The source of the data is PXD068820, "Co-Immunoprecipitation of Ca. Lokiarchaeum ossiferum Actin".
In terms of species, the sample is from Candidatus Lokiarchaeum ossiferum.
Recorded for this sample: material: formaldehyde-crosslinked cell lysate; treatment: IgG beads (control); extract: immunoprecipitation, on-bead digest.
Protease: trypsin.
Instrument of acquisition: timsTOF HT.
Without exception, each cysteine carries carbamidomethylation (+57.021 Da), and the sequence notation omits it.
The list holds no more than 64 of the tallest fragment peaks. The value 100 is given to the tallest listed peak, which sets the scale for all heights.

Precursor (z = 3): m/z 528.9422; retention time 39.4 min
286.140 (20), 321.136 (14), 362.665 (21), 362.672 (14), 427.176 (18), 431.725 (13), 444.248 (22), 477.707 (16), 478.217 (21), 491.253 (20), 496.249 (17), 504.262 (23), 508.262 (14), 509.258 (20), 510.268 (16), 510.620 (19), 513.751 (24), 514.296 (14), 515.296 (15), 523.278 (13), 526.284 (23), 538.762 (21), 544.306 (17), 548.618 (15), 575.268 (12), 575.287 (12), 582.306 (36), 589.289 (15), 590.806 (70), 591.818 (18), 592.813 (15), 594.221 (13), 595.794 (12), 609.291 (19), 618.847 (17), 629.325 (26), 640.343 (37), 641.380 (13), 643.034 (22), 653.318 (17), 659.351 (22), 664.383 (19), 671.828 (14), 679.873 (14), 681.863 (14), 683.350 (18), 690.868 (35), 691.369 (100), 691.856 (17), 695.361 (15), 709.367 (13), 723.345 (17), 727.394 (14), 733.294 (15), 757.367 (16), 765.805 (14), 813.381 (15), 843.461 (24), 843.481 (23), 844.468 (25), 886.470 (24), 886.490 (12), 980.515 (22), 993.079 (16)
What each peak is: 659.351 y(5), 843.461 y(7), 980.515 y(8), 526.284 y(9)++, 590.806 y(10)++, 640.343 y(11)++, 690.868 y(12)++, 813.381 b(8), 681.863 y(12)-H2O++, 362.672 b(7)-H2O++, 844.468 y(7) isotope
Interpretation: GFTVEAHALELQNR
Confidence: very strong
Monoisotopic mass: 1583.8056 Da
Bond coverage: 8 of 13
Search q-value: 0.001
Taxon: Candidatus Lokiarchaeum
Order not shown by the fragments: G1-F2, E10-R14